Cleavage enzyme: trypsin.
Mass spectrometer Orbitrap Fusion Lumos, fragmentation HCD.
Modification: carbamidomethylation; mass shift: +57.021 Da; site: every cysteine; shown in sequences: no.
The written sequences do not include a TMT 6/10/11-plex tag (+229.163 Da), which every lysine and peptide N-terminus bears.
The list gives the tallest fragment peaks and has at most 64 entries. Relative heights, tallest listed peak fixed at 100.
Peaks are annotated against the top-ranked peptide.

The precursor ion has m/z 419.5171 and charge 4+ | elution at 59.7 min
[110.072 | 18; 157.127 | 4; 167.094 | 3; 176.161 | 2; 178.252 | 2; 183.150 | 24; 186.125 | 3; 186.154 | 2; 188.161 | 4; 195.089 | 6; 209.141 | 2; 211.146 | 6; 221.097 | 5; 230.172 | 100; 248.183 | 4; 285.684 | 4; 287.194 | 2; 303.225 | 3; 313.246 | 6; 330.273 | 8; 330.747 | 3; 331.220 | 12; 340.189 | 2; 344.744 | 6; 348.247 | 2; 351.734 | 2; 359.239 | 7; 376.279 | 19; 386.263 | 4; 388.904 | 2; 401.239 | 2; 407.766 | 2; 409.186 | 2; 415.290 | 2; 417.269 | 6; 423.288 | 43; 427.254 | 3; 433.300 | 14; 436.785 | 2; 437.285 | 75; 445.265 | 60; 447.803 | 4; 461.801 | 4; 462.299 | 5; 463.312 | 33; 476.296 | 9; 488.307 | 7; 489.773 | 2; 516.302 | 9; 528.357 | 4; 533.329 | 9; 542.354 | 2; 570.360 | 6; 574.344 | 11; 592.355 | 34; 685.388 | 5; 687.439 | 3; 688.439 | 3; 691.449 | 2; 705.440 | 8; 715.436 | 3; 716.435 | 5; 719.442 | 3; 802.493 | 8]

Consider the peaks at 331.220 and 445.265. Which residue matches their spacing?
With a residue mass of 114.043, asparagine (N) matches the gap of 114.045.

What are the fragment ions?
376.279: y1+ +K
463.312: y2+ +S
592.355: y3+ +E
705.440: y4+ +I
802.493: y5+ +P
331.220: b1+ +T
445.265: b2+ +N
516.302: b3+ +A
437.285: b4++ +K
542.354: b6++ +PI
574.344: y3-H2O+
427.254: b2-H2O+
303.225: a1+
417.269: a2+
488.307: a3+
183.150: PI-CO internal
211.146: PI internal
340.189: PIE internal
230.172: tag ion

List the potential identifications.
TNAKPIESK
Chance of being right: 0.99
Also possible: -